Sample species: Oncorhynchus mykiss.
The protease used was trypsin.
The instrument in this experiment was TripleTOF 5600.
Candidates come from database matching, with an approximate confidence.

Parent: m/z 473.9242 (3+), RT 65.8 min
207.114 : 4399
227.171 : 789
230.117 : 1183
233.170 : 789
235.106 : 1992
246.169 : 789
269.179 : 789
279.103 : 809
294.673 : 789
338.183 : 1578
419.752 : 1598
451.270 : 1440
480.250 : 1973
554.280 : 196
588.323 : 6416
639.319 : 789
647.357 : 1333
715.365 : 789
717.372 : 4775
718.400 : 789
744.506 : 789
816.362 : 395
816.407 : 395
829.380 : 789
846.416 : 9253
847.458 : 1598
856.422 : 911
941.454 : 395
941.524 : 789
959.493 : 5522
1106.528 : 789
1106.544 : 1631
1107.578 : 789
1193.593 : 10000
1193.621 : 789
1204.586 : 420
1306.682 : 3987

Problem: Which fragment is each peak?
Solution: 338.183 (y2); 451.270 (y3); 588.323 (y4); 717.372 (y5); 846.416 (y6); 959.493 (y7); 480.250 (y7^2+); 1106.544 (y8); 1193.593 (y9); 1306.682 (y10); 227.171 (b2); 829.380 (y6-NH3); 207.114 (internal SF-CO); 235.106 (internal SF)

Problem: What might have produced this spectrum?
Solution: ILSFLEEHLYR
Confidence in the match: very strong

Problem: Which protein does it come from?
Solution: Acyl-CoA thioesterase 19 (A0A8C7WBK5), residues 427 to 437 (other genes whose proteins hold it: 2).

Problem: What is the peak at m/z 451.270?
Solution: Ion: y3. m/z: 451.270. Corresponds to the last 3 residues (LYR), charge 1+.

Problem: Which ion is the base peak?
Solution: m/z 1193.593, ion y9, the last 9 residues (SFLEEHLYR), charge 1+.